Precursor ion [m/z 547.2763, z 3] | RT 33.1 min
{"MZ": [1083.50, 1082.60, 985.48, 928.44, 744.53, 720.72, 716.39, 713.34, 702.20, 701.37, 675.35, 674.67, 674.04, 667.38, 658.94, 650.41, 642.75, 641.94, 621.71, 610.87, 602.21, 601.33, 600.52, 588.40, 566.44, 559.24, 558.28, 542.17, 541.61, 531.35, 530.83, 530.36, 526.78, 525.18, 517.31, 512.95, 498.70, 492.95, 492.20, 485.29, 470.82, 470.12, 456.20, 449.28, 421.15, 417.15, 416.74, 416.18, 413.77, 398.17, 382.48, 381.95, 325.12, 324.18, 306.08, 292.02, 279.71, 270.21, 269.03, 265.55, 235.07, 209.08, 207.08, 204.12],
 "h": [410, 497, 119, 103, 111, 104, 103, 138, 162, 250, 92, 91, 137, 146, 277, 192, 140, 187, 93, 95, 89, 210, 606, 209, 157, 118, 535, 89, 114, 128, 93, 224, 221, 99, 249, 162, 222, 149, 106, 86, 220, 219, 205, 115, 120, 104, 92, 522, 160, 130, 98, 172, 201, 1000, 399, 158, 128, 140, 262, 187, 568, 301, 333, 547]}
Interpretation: HADPHPGNLLATPDGK (99%)
PTMs: none
Formula: C71H110N22O23
Theoretical neutral mass: 1638.8114 Da
Explained intensity: 47%
Cleavages seen: 12 of 15
Measured neutral mass: 1638.807 Da
Peptide ends: one end was not made by the enzyme
Order not fixed by the main ion series: H1-A2, P13-D14, G15-K16
Peak assignments:
204.12: y2
416.18: y4
517.31: y5
588.40: y6
701.37: y7
928.44: y9
985.48: y10
1082.60: y11
658.94: y13++
716.39: y14++
209.08: b2
324.18: b3
421.15: b4
558.28: b5
279.71: b5++
413.77: b8++
526.78: b10++
398.17: y4-H2O
306.08: b3-H2O
559.24: b5 M+1
1083.50: y11 M+1

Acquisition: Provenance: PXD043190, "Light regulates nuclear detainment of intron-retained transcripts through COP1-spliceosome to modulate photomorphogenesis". In terms of species, the sample is from Arabidopsis thaliana. Sample details: genotype: DCS6 overexpression (YFP tag); treatment: immunoprecipitation bait DCS6 (YFP tag). Protein cleavage by trypsin. Run on Orbitrap Fusion, fragmented with HCD. Fragment m/z values are accurate only to about 0.5.